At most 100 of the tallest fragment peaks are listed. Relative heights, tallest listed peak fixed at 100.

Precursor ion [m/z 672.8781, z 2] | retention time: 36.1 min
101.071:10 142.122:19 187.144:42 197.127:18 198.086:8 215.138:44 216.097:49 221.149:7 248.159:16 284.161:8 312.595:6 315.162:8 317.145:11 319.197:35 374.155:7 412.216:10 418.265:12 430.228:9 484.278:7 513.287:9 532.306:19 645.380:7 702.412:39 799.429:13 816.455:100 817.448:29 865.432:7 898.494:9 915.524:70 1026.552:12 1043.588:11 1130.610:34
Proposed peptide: LTSQVNGLNVATK (0.99)
Calculated monoisotopic mass: 1343.7409 Da
Share of listed intensity explained: 86%
Peak annotations: y2+ 248.159 | y3+ 319.197 | y4+ 418.265 | y5+ 532.306 | y7+ 702.412 | y8+ 816.455 | y9+ 915.524 | y10+ 1043.588 | y11+ 1130.610 | b2+ 215.138 | b4+ 430.228 | b10+ 1026.552 | y8-NH3+ 799.429 | y9-NH3+ 898.494 | y10-H2O++ 513.287 | b2-H2O+ 197.127 | b3-H2O+ 284.161 | b4-H2O+ 412.216 | a2+ 187.144 | internal SQ-H2O 198.086 | internal SQ 216.097 | internal TSQ 317.145 | immonium Q 101.071

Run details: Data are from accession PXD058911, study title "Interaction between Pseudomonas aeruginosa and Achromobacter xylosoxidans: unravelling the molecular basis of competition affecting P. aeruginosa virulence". The study's record names Pseudomonas aeruginosa and Achromobacter xylosoxidans. Proteins were subjected to digestion with trypsin. Which instrument? Q Exactive HF.